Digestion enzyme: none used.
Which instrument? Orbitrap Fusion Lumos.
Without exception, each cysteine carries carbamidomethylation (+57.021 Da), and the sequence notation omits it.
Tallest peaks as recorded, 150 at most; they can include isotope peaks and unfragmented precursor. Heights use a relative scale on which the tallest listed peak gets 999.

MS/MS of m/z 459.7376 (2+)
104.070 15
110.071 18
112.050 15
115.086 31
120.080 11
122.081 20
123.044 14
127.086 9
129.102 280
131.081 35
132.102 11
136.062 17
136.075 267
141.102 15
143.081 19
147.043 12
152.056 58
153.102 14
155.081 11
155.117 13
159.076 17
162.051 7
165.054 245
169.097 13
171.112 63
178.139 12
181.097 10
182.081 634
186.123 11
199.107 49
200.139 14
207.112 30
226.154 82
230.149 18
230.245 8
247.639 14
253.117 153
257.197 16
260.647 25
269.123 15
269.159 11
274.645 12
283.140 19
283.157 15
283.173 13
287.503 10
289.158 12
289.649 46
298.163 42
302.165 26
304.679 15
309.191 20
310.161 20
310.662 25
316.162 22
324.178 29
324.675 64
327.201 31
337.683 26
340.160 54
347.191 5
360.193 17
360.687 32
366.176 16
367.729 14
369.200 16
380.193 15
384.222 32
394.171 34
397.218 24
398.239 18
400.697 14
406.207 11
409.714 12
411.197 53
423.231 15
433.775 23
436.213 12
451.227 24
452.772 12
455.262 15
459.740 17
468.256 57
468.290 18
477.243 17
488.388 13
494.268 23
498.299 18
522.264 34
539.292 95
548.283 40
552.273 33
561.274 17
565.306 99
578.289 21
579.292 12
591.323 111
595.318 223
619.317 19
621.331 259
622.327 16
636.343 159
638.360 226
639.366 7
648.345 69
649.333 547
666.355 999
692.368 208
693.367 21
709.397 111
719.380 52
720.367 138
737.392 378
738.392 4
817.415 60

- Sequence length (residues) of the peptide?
  Its length is 9 residues.

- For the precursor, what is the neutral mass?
  In daltons, 917.461, from (m/z − 1.00728) × 2.

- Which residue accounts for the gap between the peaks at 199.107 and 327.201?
  Gap: 128.094 | Match: lysine (K) | Residue mass: 128.095

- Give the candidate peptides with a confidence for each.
  1. TPKGPNAAY (99%)

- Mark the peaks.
  182.081: y1+, 253.117: y2+, 720.367: y7+, 360.687: y7++, 817.415: y8+, 199.107: b2+, 327.201: b3+, 384.222: b4+, 595.318: b6+, 298.163: b6++, 666.355: b7+, 737.392: b8+, 369.200: b8++, 400.697: y8-NH3++, 181.097: b2-H2O+, 309.191: b3-H2O+, 578.289: b6-NH3+, 289.158: b6-H2O++, 289.649: b6-NH3++, 648.345: b7-H2O+, 649.333: b7-NH3+, 324.675: b7-H2O++, 719.380: b8-H2O+, 360.193: b8-H2O++, 171.112: a2+, 638.360: a7+, 709.397: a8+, 451.227: precursor-NH3++, 459.740: precursor++, 115.086: internal AA-CO, 127.086: internal GP-CO, 143.081: internal AA, 155.081: internal GP, 186.123: internal KG, 226.154: internal PK, 269.123: internal GPN, 283.140: internal PNA, 283.173: internal PKG, 340.160: internal GPNA, 397.218: internal KGPN, 494.268: internal PKGPN, 565.306: internal PKGPNA, 136.075: imm Y, 579.292: b6-NH3+ 13C, 639.366: a7+ 13C, 738.392: b8+ 13C

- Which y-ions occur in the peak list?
  y1, y2, y7 and y8.